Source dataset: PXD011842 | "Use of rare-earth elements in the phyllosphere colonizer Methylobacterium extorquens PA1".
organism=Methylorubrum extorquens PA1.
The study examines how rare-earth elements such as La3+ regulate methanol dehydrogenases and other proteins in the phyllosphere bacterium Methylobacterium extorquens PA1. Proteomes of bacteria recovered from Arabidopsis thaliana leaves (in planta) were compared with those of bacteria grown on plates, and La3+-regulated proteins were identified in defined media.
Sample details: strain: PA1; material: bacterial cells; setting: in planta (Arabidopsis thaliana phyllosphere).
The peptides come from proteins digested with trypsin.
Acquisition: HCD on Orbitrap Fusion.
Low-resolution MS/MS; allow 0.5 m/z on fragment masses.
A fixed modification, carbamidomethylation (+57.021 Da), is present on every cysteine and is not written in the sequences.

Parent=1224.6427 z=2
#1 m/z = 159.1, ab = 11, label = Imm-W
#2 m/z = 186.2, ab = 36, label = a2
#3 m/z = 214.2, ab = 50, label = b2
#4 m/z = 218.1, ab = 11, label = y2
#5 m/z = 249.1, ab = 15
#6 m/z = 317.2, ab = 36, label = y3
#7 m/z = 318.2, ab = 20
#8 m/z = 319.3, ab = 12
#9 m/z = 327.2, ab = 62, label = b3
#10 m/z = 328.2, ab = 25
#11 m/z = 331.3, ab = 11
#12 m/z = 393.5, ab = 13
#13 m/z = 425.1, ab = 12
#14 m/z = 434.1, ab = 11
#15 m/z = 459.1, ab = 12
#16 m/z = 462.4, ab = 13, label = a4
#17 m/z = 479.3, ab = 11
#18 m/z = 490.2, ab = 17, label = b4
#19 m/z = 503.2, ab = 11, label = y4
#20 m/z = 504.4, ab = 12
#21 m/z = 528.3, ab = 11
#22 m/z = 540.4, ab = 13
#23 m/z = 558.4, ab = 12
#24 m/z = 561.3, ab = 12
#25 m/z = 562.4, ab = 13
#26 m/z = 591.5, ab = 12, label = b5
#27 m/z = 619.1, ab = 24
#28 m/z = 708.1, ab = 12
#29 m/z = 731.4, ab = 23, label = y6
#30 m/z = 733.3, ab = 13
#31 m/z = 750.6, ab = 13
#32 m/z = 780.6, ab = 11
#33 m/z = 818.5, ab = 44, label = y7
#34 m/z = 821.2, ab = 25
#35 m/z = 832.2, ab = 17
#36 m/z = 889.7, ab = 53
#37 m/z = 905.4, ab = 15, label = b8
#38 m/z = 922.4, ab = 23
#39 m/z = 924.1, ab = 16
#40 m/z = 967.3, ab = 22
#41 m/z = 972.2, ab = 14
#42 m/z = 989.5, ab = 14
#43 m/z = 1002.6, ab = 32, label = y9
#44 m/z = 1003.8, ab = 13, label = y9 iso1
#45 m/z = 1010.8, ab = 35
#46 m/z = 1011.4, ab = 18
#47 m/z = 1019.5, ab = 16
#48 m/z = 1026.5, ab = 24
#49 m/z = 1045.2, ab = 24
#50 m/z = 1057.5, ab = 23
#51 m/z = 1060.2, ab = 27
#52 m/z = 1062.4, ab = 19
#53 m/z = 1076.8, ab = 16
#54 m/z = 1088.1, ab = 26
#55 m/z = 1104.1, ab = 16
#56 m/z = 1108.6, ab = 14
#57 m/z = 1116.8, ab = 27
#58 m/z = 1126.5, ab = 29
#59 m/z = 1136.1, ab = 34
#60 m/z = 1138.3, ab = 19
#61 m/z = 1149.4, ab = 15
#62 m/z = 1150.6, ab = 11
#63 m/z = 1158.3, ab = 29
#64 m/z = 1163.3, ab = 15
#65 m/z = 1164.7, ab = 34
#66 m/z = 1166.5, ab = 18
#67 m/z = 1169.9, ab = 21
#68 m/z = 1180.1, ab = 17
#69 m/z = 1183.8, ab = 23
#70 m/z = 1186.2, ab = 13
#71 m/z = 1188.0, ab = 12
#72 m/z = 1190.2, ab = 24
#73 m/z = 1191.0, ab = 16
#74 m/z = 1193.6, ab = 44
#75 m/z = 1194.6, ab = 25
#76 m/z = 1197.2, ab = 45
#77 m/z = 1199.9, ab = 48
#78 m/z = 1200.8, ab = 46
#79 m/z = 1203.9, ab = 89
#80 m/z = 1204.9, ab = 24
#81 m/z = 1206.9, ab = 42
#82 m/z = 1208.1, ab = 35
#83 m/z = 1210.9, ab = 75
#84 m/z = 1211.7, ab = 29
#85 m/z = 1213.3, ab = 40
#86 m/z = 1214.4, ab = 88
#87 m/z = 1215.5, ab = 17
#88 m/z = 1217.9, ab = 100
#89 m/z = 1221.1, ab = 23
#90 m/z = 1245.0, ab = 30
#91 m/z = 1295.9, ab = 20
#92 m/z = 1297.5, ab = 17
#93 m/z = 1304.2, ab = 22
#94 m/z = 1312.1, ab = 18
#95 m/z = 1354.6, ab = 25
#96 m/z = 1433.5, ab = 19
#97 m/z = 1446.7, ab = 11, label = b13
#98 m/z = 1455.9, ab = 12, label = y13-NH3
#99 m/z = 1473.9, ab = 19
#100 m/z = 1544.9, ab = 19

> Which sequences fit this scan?
NVIYTGQEATQQILASLDWVAK, 99%

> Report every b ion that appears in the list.
b2, b3, b4, b5, b8 and b13.

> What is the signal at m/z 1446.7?
The signal at m/z 1446.7 corresponds to b13, namely the first 13 residues (NVIYTGQEATQQI), charge 1+.

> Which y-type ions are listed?
y2, y3, y4, y6, y7 and y9.